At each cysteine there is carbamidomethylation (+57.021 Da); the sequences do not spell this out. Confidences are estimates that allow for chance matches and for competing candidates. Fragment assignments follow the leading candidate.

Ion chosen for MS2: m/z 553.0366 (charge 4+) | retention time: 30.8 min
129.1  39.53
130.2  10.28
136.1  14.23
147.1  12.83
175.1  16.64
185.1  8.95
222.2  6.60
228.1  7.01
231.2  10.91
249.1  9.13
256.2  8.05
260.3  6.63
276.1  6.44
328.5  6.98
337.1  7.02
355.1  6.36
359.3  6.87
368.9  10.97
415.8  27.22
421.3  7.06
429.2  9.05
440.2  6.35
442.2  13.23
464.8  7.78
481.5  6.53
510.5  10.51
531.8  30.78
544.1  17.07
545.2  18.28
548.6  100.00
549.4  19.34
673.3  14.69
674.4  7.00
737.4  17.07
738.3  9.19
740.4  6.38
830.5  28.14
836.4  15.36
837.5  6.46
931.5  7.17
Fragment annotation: y1-H2O = 129.1; immonium Y = 136.1; y1 = 147.1; b2-NH3 = 249.1; y2 = 260.3; b5 2+ = 337.1; y3 = 359.3; b3 = 429.2; b8 2+ = 464.8; b5 = 673.3; b5 iso1 = 674.4
Candidate: KHYEDPSAADPRPSAVEVIK (high)
Calculated monoisotopic mass: 2208.1175 Da
Precursor error: -0.1 ppm
Intensity explained: 23%
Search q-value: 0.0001
Protein: Carbamoyl phosphate synthase large chain (carB, A0QWS5)
Organism: Mycolicibacterium smegmatis
Measured neutral mass: 2208.117 Da
Order not shown by the fragments: K1-Y3, E4-D5, P6-A8, A9-E17

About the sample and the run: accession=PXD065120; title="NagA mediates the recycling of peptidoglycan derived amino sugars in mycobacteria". The specimen is from Mycolicibacterium smegmatis. The sample: material: whole cells; medium: Middlebrook 7H9; time: mid-exponential phase (OD600 0.8); genotype: wild type. The peptides result from digestion with trypsin. The mass spectrometer used for acquisition was Orbitrap Fusion. Fragment tolerance: 0.5 m/z.